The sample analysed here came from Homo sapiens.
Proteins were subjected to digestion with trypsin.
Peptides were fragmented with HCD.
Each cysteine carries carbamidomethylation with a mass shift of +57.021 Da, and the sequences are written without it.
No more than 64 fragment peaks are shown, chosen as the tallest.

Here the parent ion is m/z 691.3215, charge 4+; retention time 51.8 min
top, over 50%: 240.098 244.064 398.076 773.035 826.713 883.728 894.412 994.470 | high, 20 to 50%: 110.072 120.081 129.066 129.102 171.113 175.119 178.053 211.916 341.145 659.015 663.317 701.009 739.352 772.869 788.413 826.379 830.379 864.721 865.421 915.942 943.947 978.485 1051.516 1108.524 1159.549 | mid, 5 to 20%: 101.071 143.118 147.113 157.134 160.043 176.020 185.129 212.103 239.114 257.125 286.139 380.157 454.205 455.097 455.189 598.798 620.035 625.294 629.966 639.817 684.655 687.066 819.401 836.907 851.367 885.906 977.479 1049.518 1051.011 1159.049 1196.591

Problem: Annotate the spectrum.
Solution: 175.119 is y1 +R | 639.817 is y11++ | 772.869 is y13++ +HE | 830.379 is y14++ +D | 894.412 is y15++ +Q | 943.947 is y16++ +V | 994.470 is y17++ +T | 663.317 is y17+++ | 1051.011 is y18++ +L | 701.009 is y18+++ | 1108.524 is y19++ +D | 739.352 is y19+++ | 1159.049 is y20++ +T | 773.035 is y20+++ | 826.379 is y21+++ +C | 620.035 is y21++++ | 864.721 is y22+++ +D | 883.728 is y23+++ +G | 171.113 is b2 +IG | 286.139 is b3 +D | 885.906 is y15-NH3++ | 143.118 is a2 | 687.066 is p-NH3++++ | 157.134 is internal IA-CO | 185.129 is internal IA | 101.071 is Q immonium | 110.072 is H immonium | 826.713 is y21+++ 13C | 1051.516 is y18++ 13C | 1159.549 is y20++ 13C

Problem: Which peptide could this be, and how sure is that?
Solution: IGDCTDLTVQDHESSTTEREEIAR - secure